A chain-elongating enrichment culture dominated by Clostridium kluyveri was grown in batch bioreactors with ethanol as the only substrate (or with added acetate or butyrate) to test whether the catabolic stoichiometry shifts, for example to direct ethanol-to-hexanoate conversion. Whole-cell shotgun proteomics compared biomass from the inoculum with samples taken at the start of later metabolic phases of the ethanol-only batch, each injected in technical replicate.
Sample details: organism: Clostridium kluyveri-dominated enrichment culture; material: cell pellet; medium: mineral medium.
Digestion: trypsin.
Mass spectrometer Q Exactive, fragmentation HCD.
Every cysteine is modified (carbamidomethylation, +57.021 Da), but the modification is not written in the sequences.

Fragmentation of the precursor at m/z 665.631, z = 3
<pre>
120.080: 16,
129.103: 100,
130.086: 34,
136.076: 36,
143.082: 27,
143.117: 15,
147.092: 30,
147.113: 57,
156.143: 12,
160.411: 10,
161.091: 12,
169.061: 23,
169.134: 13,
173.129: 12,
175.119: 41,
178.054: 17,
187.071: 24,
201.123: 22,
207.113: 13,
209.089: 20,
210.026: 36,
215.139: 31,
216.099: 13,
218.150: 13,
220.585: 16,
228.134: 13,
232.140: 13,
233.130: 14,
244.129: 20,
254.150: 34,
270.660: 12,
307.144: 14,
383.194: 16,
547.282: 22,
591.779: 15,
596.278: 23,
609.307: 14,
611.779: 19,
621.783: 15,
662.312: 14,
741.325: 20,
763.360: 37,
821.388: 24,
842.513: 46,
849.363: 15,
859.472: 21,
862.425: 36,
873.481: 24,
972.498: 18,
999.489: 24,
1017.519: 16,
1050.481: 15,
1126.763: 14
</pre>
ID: EGITSTM[Oxidation]EMHVTDNNTAK
Match probability: 50%
Next best: EGITSTMEM[Oxidation]HVTDNNTAK (confidence 40%)
Measured neutral mass: 1993.871 Da
Peak assignments (top candidate):
- y1-H2O, 129.103
- y1-NH3, 130.086
- y1, 147.113
- b2-H2O, 169.061
- b2, 187.071
- y2-NH3, 201.123
- y2, 218.150
- b4-H2O, 383.194
- y5, 547.282
- y11-NH3++, 621.783
- y6, 662.312
- y7, 763.360
- y8, 862.425
- y9, 999.489